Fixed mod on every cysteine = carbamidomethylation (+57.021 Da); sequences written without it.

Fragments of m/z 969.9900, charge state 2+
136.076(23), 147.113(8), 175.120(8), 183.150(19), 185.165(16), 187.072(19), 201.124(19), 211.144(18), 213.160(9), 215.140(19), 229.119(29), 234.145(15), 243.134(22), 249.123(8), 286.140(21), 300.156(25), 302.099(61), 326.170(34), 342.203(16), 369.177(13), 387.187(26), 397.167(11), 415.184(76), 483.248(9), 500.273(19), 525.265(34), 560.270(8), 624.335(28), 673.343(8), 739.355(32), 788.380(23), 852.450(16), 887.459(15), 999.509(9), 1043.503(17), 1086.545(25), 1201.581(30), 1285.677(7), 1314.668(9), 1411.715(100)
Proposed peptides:
#1 LDGELPLDSFIDVYQSK | almost certain, 99%
Modified residues: none
Chemical formula: C88H135N19O30
Theoretical neutral mass: 1937.9622 Da
Matched intensity: 81%
Backbone bonds with an ion: 14 of 16
Source protein: Vacuolar protein sorting-associated protein 37B (VPS37B, Q9H9H4)
Observed mass: 1937.965 Da
Order not fixed by the main ion series: L1-D2, Y14-Q15
Explained peaks:
  136.076 immonium Y
  147.113 y1
  183.150 LP-CO internal
  187.072 GE internal
  201.124 a2
  211.144 LP internal
  215.140 EL-CO internal
  229.119 b2
  234.145 y2
  243.134 EL internal
  286.140 b3
  300.156 GEL internal
  302.099 DGE internal
  326.170 PLD internal
  387.187 a4
  397.167 b4-H2O
  415.184 b4
  525.265 y4
  560.270 PLDSF internal
  624.335 y5
  739.355 y6
  852.450 y7
  999.509 y8
  1086.545 y9
  1201.581 y10
  1314.668 y11
  1411.715 y12

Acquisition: Material from Homo sapiens was analysed. Experimental condition: material: colon mucosa biopsy (sigmoid); clinical group: ulcerative colitis (non-inflamed tissue); method: nanoLC C18, Q Exactive Plus, positive DDA, label-free. Peptide fragmentation: HCD.